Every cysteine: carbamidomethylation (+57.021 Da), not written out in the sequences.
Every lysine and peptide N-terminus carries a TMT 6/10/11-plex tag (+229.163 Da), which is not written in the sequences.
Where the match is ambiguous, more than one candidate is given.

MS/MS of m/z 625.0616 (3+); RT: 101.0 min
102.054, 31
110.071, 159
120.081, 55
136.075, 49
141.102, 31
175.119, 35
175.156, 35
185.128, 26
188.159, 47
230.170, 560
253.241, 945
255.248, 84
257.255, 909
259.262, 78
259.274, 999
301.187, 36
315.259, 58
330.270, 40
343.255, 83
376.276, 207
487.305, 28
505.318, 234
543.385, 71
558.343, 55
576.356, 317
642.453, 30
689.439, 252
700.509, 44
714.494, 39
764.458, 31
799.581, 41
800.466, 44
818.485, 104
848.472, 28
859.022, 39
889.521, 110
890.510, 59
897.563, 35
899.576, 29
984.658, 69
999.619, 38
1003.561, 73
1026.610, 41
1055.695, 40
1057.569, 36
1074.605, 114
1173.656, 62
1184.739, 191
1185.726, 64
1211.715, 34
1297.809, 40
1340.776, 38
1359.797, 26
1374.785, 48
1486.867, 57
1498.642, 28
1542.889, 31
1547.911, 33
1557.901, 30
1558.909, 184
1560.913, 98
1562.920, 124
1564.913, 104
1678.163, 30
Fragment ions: 376.28 is y1 | 505.32 is y2 | 576.36 is y3 | 689.44 is y4 | 818.49 is y5 | 889.52 is y6 | 1003.56 is y7 | 1074.61 is y8 | 1173.66 is y9 | 343.26 is b1 | 700.51 is b2 | 799.58 is b3 | 984.66 is b5 | 1055.70 is b6 | 1184.74 is b7 | 1297.81 is b8 | 487.31 is y2-H2O | 558.34 is y3-H2O | 800.47 is y5-H2O | 1057.57 is y8-NH3 | 315.26 is a1 | 102.05 is immonium E | 230.17 is intact tag
Sequence: LKVANAELAEK (99%)
Formula: C76[13C]12H152N17[15N]3O23; Calculated monoisotopic mass: 1872.1653 Da; Precursor error: -1.2 ppm; Bonds covered: 10 of 10; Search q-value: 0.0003; Observed mass: 1872.163 Da; Order taken from the database: none

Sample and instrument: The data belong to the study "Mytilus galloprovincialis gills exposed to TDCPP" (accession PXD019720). Source species: Mytilus galloprovincialis. Sample conditions: run type: fraction series; material: gills; mixed conditions: control, solvent control (acetone) and TDCPP 10 µg/L at 7 and 28 days; extract: high pH reversed-phase peptide fraction; fraction: fraction 6. Digestion was done with trypsin. For these measurements the instrument was LTQ Orbitrap Elite.